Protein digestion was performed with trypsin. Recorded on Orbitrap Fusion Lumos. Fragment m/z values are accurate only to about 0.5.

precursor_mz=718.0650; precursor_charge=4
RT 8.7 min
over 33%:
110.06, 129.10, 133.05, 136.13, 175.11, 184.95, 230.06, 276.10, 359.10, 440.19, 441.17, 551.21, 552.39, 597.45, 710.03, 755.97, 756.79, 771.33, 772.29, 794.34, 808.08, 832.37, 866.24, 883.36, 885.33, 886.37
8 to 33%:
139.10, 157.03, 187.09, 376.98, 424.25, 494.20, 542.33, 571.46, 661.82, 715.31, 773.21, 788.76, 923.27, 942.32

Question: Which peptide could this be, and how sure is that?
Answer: C(cam)DTIDTREEYEMKDPTNGYYNVR
Assignment confidence: 99%

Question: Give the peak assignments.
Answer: y1 at 175.11, y4 at 551.21, y6 at 771.33, y7 at 885.33, y8++ at 494.20, y9++ at 542.33, y18+++ at 755.97, b3 at 376.98, b15++ at 942.32, y1-H2O at 157.03, b3-H2O at 359.10, a1 at 133.05, b2 or y4++ at 276.10, y13++ or y19+++ at 794.34, immonium Y at 136.13, y4 iso1 at 552.39, y7 iso1 at 886.37

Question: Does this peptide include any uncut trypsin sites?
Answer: Yes, 2: after R7 and K13.